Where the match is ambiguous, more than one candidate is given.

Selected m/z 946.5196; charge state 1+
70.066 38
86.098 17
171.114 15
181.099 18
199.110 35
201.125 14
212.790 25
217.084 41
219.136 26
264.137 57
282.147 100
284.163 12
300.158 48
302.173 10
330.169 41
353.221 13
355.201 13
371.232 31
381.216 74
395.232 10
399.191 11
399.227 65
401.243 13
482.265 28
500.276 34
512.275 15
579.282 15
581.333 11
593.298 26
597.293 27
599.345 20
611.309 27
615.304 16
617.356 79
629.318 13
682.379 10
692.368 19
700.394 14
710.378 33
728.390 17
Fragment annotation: 219.136 = y2 | 617.356 = y6 | 217.084 = b2 | 330.169 = b3 | 629.318 = b6 | 728.390 = b7 | 201.125 = y2-H2O | 401.243 = y4-H2O | 599.345 = y6-H2O | 611.309 = b6-H2O | 710.378 = b7-H2O | 302.173 = a3 | 700.394 = a7 | 282.147 = internal PTT-H2O | 300.158 = internal PTT | 399.227 = internal PTTV | 500.276 = internal PTTVT | 70.066 = immonium P | 86.098 = immonium L/I
Candidates:
* SELPTTVTV | 0.99
Elemental formula: C41H71N9O16; Backbone bonds with an ion: 4 of 8; Measured neutral mass: 945.512 Da; Residues the ladder does not order: S1-E2, P4-T6, T8-V9

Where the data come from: The sample analysed here came from Homo sapiens. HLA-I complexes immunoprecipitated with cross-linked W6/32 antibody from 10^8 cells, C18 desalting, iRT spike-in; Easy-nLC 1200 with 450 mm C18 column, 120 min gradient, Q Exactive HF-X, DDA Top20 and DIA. Conditions of this sample: strain: HAP1; material: cultured cells; extract: HLA class I immunopeptides (W6/32 immunoprecipitation). Protease treatment was omitted before the peptides were measured. Fragmentation mode: HCD.